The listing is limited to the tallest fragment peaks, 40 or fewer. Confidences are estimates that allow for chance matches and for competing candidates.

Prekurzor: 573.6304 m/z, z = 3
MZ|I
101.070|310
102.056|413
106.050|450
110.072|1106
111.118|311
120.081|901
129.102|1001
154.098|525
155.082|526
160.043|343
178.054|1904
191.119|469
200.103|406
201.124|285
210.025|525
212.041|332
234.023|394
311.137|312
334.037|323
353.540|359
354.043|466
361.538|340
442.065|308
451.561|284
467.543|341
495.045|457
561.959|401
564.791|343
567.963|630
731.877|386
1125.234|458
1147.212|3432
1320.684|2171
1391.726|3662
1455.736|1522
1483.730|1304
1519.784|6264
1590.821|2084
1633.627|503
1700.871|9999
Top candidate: QAGAAGSRMNFRPGVLS
Confidence: fairly confident
Share of listed intensity explained: 40%
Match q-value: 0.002
Neutral mass: 1717.869 Da
Residues whose order the peaks leave open: G3-A4, G6-L16
Peak labels: y1+ +S at 106.05; y12+ at 1320.68; y13+ +A at 1391.73; y15+ +GA at 1519.78; y16+ +A at 1590.82; b2+ +QA at 200.10; y2-H2O+ at 201.12; b4-NH3+ at 311.14; b15-NH3+ at 1483.73; a1+ at 101.07; internal PG at 155.08; imm. F at 120.08

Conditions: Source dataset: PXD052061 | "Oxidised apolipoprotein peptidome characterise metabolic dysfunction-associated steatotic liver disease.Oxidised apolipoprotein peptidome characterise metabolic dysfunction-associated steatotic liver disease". Derived from Homo sapiens. The sample: material: serum. The experiment did not involve protease digestion of the sample. The instrument used was Q Exactive.